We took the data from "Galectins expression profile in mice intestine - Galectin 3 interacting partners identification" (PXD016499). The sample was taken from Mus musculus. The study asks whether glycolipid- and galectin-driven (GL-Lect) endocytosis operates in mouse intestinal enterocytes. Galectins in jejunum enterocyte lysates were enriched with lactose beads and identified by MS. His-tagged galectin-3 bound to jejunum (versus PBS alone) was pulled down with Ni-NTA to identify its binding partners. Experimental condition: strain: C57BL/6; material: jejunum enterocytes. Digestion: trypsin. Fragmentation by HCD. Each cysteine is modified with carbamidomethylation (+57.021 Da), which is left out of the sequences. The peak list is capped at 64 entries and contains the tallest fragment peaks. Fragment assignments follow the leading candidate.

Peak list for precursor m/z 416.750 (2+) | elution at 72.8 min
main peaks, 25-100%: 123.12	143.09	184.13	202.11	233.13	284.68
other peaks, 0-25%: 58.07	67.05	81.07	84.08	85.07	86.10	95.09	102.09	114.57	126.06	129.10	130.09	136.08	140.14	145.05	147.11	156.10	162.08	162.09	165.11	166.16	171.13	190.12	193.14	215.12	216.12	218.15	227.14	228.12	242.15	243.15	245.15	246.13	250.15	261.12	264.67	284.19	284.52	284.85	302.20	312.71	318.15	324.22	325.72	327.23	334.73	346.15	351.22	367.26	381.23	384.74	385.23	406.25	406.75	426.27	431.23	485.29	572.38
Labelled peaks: 233.13 a2 | 84.08 Imm-K-NH3 | 218.15 y2 | 86.10 Imm-L/I | 572.38 y6 | 147.11 y1 | 129.10 y1-H2O | 130.09 y1-NH3 | 136.08 Imm-Y | 318.15 b3 | 431.23 b4 | 261.12 b2
Putative IDs:
1. (+26)-AYGLALAK | 0.40
2. something unlisted | 0.60